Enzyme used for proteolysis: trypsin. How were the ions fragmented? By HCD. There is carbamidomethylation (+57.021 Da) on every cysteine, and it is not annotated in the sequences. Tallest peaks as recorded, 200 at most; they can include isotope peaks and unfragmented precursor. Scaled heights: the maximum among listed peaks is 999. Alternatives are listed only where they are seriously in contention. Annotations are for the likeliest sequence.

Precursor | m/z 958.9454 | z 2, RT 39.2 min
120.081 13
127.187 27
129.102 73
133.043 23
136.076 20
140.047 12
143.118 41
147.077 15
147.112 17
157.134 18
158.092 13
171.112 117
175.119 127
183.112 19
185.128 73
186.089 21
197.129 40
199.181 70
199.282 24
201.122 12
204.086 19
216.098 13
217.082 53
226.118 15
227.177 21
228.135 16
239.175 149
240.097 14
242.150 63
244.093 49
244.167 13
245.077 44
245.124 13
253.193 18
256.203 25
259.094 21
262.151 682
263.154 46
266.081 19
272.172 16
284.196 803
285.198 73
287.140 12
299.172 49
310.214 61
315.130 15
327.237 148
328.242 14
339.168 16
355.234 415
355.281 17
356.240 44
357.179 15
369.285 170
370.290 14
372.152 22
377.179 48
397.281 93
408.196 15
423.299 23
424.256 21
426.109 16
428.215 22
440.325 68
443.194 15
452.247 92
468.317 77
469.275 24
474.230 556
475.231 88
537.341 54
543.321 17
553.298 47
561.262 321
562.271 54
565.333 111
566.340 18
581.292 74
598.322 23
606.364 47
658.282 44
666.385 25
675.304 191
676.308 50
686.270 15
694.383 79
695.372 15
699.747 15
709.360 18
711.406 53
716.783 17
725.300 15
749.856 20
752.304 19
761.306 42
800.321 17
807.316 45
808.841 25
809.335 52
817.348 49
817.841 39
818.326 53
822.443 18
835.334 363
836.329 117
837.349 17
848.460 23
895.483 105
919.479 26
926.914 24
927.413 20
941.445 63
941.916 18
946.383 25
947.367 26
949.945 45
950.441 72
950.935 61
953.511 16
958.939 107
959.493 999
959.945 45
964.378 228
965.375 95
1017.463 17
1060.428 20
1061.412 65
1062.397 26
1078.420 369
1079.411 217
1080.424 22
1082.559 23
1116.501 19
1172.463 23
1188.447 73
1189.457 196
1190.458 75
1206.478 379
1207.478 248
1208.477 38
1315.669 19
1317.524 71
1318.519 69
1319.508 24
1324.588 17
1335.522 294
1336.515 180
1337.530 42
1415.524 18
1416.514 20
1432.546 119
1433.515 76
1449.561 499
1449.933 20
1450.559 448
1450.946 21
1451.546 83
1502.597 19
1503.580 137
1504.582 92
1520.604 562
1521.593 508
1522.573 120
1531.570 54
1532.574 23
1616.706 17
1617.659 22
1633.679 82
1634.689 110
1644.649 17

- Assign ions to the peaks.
  175.119 y1+ +R, 262.151 y2+ +S, 377.179 y3+ +D, 474.230 y4+ +P, 561.262 y5+ +S, 675.304 y6+ +N, 835.334 y7+ +C, 964.378 y8+ +E, 1078.420 y9+ +N, 1206.478 y10+ +Q, 1335.522 y11+ +E, 1449.561 y12+ +N, 1520.604 y13+ +A, 1633.679 y14+ +I, 817.348 y14++, 171.112 b2+ +IG, 284.196 b3+ +I, 397.281 b4+ +I, 468.317 b5+ +A, 711.406 b7+ +NE, 953.511 b9+ +QN, 158.092 y1-NH3+, 245.124 y2-NH3+, 658.282 y6-NH3+, 1189.457 y10-NH3+, 1317.524 y11-H2O+, 1432.546 y12-NH3+, 1502.597 y13-H2O+, 1503.580 y13-NH3+, 808.841 y14-NH3++, 565.333 b6-NH3+, 694.383 b7-NH3+, 822.443 b8-NH3+, 143.118 a2+, 256.203 a3+, 369.285 a4+, 440.325 a5+, 949.945 p-H2O++, 958.939 p++, 157.134 int IA-CO, 185.128 int IA, 186.089 int AN, 199.181 int II-CO, 216.098 int NE-CO, 227.177 int II, 244.093 int NE, 299.172 int IAN, 315.130 int ANE, 355.234 int GIIA, 372.152 int NEQ, 428.215 int IANE, 133.043 imm(C(cam)), 263.154 y2+ iso1, 285.198 b3+ iso1, 356.240 int GIIA iso1, 370.290 a4+ iso1, 475.231 y4+ iso1, 562.271 y5+ iso1, 566.340 b6-NH3+ iso1, 676.308 y6+ iso1, 950.441 p-H2O++ iso1, 950.935 p-H2O++ iso2, 965.375 y8+ iso1, 1190.458 y10-NH3+ iso1, 1207.478 y10+ iso1, 1208.477 y10+ iso2, 1318.519 y11-H2O+ iso1, 1336.515 y11+ iso1, 1337.530 y11+ iso2, 1450.559 y12+ iso1, 1504.582 y13-NH3+ iso1, 1634.689 y14+ iso1

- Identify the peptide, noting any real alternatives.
  IGIIANEQNECNSPDSR (prob. 99%)

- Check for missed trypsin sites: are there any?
  No, none.

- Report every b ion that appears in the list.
  b2, b3, b4, b5, b7 and b9.

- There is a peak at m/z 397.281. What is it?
  Peak m/z 397.281 -> b4+: the first 4 residues (IGII), charge 1+.

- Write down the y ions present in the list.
  y1, y2, y3, y4, y5, y6, y7, y8, y9, y10, y11, y12, y13 and y14.